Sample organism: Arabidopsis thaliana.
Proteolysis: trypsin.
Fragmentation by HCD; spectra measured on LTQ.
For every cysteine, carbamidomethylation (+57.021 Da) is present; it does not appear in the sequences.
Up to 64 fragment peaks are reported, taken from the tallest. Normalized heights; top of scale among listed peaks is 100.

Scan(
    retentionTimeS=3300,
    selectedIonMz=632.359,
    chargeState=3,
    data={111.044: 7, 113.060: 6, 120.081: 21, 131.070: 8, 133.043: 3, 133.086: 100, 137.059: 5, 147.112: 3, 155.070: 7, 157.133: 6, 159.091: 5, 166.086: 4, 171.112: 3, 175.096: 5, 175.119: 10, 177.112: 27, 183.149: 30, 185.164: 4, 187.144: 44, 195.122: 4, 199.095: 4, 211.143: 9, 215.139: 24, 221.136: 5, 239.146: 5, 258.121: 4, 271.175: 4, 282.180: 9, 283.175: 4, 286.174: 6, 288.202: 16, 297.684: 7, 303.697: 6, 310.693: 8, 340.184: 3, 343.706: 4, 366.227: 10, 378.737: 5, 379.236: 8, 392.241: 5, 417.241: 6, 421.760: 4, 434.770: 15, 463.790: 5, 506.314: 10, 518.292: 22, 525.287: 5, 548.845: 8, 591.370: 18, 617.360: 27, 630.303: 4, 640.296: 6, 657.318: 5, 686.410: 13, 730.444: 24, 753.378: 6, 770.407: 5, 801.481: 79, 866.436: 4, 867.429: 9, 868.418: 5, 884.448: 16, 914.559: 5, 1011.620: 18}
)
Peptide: TLAENAGLNPIAIVTELR
Conf.: secure
Formula: C83H143N23O27
Share of listed intensity explained: 53%
Cleavages seen: 13 of 17
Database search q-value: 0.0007
Termini: one end was not made by the enzyme
Order taken from the database: T1-L2, E4-G7
Matched peaks:
* 801.481 = y7
* 187.144 = a2
* 183.149 = int PI-28
* 617.360 = y5
* 730.444 = y6
* 215.139 = b2
* 518.292 = y4
* 1011.620 = y9
* 884.448 = b9
* 288.202 = y2
* 175.119 = y1
* 506.314 = y9^2
* 282.180 = int PIA
* 867.429 = b9-17
* 211.143 = int PI
* 286.174 = b3
* 753.378 = b8-17
* 640.296 = b7-17
* 417.241 = y3
* 392.241 = y7-18^2
* 657.318 = b7
* 914.559 = y8
* 770.407 = b8
* 866.436 = b9-18
* 271.175 = y2-17
* 171.112 = int GL